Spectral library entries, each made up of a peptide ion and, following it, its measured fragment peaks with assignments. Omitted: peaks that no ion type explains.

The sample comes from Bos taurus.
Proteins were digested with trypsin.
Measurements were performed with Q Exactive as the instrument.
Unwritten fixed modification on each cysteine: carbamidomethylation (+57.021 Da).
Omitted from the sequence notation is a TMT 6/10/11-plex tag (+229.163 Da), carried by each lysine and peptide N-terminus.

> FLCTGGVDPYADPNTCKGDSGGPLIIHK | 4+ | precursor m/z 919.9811
BEGIN PEAKS
110.0717 , 38 = imm H
120.0810 , 11 = imm F
136.0758 , 28 = imm Y
230.1703 , 100 = cleaved tag
233.1284 , 20 = int PY-CO
257.1710 , 21 = y2 2+
261.1233 , 10 = int PY
313.7133 , 7 = y3 2+
376.2758 , 62 = y1
377.2390 , 12 = b1
447.1874 , 16 = int DPYA
490.3219 , 11 = b2
513.3348 , 51 = y2
626.4194 , 28 = y3
650.3531 , 10 = b3
718.0697 , 17 = y16 3+
739.5090 , 9 = y4
751.4009 , 8 = b4
808.4223 , 9 = b5
865.4445 , 28 = b6
936.5148 , 7 = a7
964.5136 , 14 = b7
1076.6022 , 25 = y16 2+
1079.5389 , 48 = b8
1134.1158 , 8 = y17 2+
1169.6246 , 7 = y18 2+
1525.7186 , 8 = b12
END PEAKS
Confidence: almost certain

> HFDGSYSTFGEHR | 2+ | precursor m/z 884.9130
BEGIN PEAKS
110.0715 , 42 = imm H
112.0871 , 4 = imm R-NH3
120.0810 , 5 = imm F
136.0755 , 6 = imm Y
157.1088 , 4 = y1-H2O
158.0924 , 8 = y1-NH3
175.1189 , 50 = y1
230.1700 , 100 = cleaved tag
295.1505 , 10 = y2-NH3
312.1775 , 39 = y2
339.2341 , 19 = a1
367.2289 , 34 = b1
481.2122 , 4 = y4-NH3
486.3016 , 4 = a2
514.2963 , 9 = b2
629.3233 , 35 = b3
833.3857 , 4 = y7
875.9093 , 11 = precursor-H2O 2+
876.4056 , 16 = precursor-NH3 2+
1140.5050 , 35 = y10
1255.5348 , 8 = y11
1402.6039 , 15 = y12
1457.6553 , 10 = b11
END PEAKS
Confidence: almost certain